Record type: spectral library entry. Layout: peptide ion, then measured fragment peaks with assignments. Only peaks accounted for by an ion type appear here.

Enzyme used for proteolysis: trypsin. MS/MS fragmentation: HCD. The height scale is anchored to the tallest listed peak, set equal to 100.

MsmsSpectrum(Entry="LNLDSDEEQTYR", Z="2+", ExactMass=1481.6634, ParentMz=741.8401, MZ=[136.076,175.119,200.140,211.108,228.135,229.118,338.183,439.230,567.289,696.334,807.362,825.374,940.402,1009.423,1027.433,1124.454,1125.435,1142.461,1255.545,1369.587], rel=[6,14,30,23,100,6,9,13,20,19,8,40,25,7,92,12,5,100,60,10], annotation=["Y immonium","y1","a2","b2-NH3","b2","int LD","y2","y3","y4","y5","y6-H2O","y6","y7","y8-H2O","y8","y9-H2O","y9-NH3","y9","y10","y11"])
Estimated confidence: 99%

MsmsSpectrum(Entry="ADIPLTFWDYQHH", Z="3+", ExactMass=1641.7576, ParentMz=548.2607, MZ=[110.071,120.081,136.076,156.077,159.077,159.092,183.149,187.072,211.144,215.139,221.129,249.123,275.125,293.136,294.182,312.192,403.184,404.167,421.194,429.189,443.186,459.260,584.258,672.312,699.283,760.371,885.365,1032.433,1133.482,1246.562], rel=[50,30,14,59,16,29,100,31,52,10,18,6,45,27,18,29,6,8,9,8,8,6,26,6,29,6,31,22,35,8], annotation=["H immonium","F immonium","Y immonium","y1","a2","W immonium","int IP-CO","b2","int IP","int LT","int TF-CO","int TF","y2-H2O","y2","int PLT-H2O","int PLT","y3-H2O","y3-NH3","y3","int YQH","y6 2+","int PLTF","y4","y10 2+","y5","int PLTFWD","y6","y7","y8","y9"])
Estimated confidence: 99%

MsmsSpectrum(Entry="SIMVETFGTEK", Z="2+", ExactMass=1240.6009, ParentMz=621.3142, MZ=[104.053,129.102,147.113,173.129,201.124,203.122,231.116,332.164,360.159,377.203,416.213,434.225,581.293,664.333,682.341,793.374,811.384,892.440,910.452,1023.482,1041.494], rel=[19,7,4,100,42,23,8,10,4,5,4,12,13,5,21,10,35,4,29,4,30], annotation=["M immonium","y1-H2O","y1","a2","b2","int MV-CO","int MV","b3","int MVE","y3","y4-H2O","y4","y5","y6-H2O","y6","y7-H2O","y7","y8-H2O","y8","y9-H2O","y9"])
Estimated confidence: 90%